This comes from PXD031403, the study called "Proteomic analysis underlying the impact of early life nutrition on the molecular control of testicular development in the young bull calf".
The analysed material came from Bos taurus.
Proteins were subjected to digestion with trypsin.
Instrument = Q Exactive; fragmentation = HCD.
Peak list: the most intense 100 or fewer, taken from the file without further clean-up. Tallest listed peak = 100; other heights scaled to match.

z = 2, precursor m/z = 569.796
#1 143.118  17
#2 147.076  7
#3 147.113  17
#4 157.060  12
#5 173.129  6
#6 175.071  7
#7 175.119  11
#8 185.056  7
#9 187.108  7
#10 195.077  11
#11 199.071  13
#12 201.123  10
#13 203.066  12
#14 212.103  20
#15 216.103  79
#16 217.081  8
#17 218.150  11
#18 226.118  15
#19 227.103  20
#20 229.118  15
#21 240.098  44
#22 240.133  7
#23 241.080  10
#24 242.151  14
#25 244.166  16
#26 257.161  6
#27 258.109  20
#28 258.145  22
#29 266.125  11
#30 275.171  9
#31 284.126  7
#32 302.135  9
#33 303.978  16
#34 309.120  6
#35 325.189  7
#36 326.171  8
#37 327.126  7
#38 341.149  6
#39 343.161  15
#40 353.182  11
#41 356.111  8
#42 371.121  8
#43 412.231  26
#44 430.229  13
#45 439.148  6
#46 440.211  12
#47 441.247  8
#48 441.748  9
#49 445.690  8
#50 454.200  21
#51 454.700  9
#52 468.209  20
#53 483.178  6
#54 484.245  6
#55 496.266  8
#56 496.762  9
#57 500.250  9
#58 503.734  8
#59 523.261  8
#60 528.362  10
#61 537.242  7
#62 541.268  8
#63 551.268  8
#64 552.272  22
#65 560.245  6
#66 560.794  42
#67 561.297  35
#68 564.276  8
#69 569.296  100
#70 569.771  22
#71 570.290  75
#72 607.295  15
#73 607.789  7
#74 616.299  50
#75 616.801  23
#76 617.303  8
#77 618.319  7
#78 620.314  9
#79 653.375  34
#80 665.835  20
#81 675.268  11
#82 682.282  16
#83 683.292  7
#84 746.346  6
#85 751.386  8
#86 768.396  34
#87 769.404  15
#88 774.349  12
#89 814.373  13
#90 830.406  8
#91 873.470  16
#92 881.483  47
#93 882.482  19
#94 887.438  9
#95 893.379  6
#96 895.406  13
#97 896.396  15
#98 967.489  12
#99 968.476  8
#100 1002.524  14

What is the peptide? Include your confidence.
- EQLDLQHQK	99%

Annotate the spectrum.
147.113 y1, 240.098 b2-H2O, 241.080 b2-NH3, 257.161 y2-H2O, 258.109 b2, 258.145 y2-NH3, 275.171 y2, 353.182 b3-H2O, 412.231 y3, 441.247 y7^2, 441.748 y7^2 isotope, 468.209 b4-H2O, 496.266 y8-H2O^2, 496.762 y8-NH3^2, 523.261 y4-NH3, 560.794 prec-H2O^2, 561.297 prec-H2O^2 isotope, 653.375 y5, 751.386 y6-NH3, 768.396 y6, 769.404 y6 isotope, 881.483 y7, 882.482 y7 isotope

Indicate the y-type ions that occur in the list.
y1, y2, y3, y5, y6 and y7.

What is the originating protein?
Mitotic spindle assembly checkpoint protein MAD1 (MAD1L1, A0A3Q1MWV1), residues 254 to 262.